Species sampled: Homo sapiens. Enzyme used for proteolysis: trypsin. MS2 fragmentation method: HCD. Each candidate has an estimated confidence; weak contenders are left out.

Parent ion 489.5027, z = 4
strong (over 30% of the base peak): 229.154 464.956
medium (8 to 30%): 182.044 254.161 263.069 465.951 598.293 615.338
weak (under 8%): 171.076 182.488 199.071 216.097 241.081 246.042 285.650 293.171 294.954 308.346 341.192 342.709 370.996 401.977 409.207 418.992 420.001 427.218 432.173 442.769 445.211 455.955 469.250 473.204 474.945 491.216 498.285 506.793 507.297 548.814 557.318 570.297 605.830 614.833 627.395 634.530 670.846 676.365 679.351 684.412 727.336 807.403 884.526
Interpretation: RPSQEEDTQSIGPKVQR, probability 99%
Molecular formula: C80H135N27O30
Precursor error: -2.6 ppm
Share of listed intensity explained: 28%
Cleavages seen: 10 of 16
Protein: Cryptochrome-1 (CRY1, Q16526)
Neutral mass: 1953.982 Da
Peaks accounted for: 254.161 b2+; 341.192 b3+; 342.709 y6++; 432.173 DTQS internal; 442.769 y8++; 469.250 b4+; 498.285 y9-NH3++; 506.793 y9++; 548.814 y10-NH3++; 557.318 y10++; 570.297 a5+; 598.293 b5+; 605.830 y11-H2O++; 614.833 y11++; 615.338 y11++ 13C; 627.395 y5+; 670.846 y12-NH3++; 679.351 y12++; 684.412 y6+; 727.336 b6+; 884.526 y8+